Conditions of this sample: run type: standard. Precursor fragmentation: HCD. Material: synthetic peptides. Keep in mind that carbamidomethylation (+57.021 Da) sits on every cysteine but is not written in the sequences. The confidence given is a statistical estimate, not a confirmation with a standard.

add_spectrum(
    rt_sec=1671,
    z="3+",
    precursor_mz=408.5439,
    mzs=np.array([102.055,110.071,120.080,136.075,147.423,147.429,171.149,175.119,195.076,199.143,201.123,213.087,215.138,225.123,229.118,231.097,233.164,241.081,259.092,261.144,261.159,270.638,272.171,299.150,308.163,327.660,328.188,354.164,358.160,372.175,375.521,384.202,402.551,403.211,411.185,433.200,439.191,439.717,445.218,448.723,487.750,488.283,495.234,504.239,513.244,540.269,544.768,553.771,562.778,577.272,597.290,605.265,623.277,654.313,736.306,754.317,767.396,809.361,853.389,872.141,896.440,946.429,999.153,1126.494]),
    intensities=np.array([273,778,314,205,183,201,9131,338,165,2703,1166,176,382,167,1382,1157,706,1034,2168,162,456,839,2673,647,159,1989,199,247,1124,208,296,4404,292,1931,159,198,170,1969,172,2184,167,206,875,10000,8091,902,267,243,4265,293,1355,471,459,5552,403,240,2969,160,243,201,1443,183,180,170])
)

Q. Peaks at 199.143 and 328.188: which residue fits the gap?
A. Spacing 129.045 -> glutamate (E), residue mass 129.043.

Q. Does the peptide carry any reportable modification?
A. None to report.

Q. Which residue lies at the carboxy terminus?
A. Arginine, written R.

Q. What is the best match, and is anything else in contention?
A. {"VVEELGGHMPR": "almost certain, 99%"}

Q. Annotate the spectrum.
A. Imm-E (102.055), Imm-H (110.071), a2 (171.149), y1 (175.119), b2 (199.143), int. VE-CO (201.123), int. VE (229.118), int. EE-CO (231.097), int. EE-H2O (241.081), int. EE (259.092), y4^2 (270.638), y2 (272.171), y5^2 (299.150), y6^2 (327.660), b3 (328.188), int. EEL-H2O (354.164), int. VEE (358.160), int. EEL (372.175), y10^3 (375.521), y7^2 (384.202), y3 (403.211), y8-H2O^2 (439.717), y8^2 (448.723), y9-H2O^2 (504.239), y9^2 (513.244), y4 (540.269), y10-H2O^2 (553.771), y10^2 (562.778), y5 (597.290), y6 (654.313), y7 (767.396), y8 (896.440)